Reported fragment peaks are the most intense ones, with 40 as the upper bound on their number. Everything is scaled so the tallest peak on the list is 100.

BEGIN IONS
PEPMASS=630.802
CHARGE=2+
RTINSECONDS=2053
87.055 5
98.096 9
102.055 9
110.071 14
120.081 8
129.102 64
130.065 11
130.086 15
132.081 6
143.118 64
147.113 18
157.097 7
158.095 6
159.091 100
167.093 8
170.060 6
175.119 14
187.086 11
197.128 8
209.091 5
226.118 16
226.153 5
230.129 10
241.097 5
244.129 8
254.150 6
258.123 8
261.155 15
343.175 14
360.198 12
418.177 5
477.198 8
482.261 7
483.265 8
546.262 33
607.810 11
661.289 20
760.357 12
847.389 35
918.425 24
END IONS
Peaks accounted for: 175.119 (y1); 360.198 (y3); 546.262 (y5); 661.289 (y6); 760.357 (y7); 847.389 (y8); 918.425 (y9); 157.097 (b2); 343.175 (b3); 129.102 (a2); 230.129 (int WA-CO); 258.123 (int WA); 102.055 (immonium E); 159.091 (immonium W)
Likeliest peptide: GVWASVN[Deamidated]GEGQR, probability 99%
Modified residues: deamidation on N7
Chemical formula: C53H81N17O19
Theoretical neutral mass: 1259.5895 Da
Bond coverage: 8 of 11
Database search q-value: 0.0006
Taxon: Escherichia coli
Neutral mass: 1259.589 Da
Residues the ladder does not order: G1-V2, G8-E9, G10-Q11

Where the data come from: The specimen is from Escherichia coli. Proteolytic enzyme: trypsin. Precursors were fragmented using HCD; instrument: Q Exactive.